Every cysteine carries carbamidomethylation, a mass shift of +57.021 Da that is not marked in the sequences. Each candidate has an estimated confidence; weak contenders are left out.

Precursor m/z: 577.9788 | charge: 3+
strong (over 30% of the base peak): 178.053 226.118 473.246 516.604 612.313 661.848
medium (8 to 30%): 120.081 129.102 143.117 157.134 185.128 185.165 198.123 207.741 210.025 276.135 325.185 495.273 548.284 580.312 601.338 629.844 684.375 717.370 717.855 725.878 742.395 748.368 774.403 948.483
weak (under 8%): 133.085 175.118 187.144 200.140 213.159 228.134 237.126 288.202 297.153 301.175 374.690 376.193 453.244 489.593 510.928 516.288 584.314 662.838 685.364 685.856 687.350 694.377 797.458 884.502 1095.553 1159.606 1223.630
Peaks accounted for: 175.118 = y(1) +R; 376.193 = y(4) +SGG; 473.246 = y(5) +P; 237.126 = y(5)^2; 601.338 = y(6) +K; 301.175 = y(6)^2; 748.368 = y(7) +M(ox); 374.690 = y(7)^2; 948.483 = y(9) +SL; 1095.553 = y(10) +F; 548.284 = y(10)^2; 1223.630 = y(12) +GA; 612.313 = y(12)^2; 661.848 = y(13)^2 +V; 725.878 = y(14)^2 +Q; 774.403 = y(15)^2 +P; 516.604 = y(15)^3; 185.128 = b(2) +LA; 584.314 = y(6)-17; 684.375 = y(7)-64; 797.458 = y(8)-64; 516.288 = y(10)-64^2; 580.312 = y(12)-64^2; 629.844 = y(13)-64^2; 717.370 = y(14)-17^2; 742.395 = b(15)-17^2; 157.134 = a(2); 198.123 = int. PQ-28; 200.140 = int. QV-28; 226.118 = int. PQ; 228.134 = int. QV; 276.135 = int. M(ox)K; 297.153 = int. APQ; 325.185 = int. PQV; 453.244 = int. PQVGA; 120.081 = immonium F
Peptide call: LAPQVGAFSLM(ox)KPSGGR [99%]
Formula: C76H126N22O22S; Monoisotopic mass: 1730.9138 Da; Bond coverage: 11 of 16; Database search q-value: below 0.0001; Protein: Alanine dehydrogenase (RAM_40805, A0A9R0P5D0); Protein positions: 140-156; Precursor neutral mass: 1730.915 Da; Order not fixed by the main ion series: L1-A2, G6-A7, S9-L10, S14-G16

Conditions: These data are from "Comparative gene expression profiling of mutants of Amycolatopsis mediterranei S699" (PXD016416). Sample: Amycolatopsis mediterranei S699. Protease for the digest: trypsin. Tandem mass spectra were obtained on Q Exactive.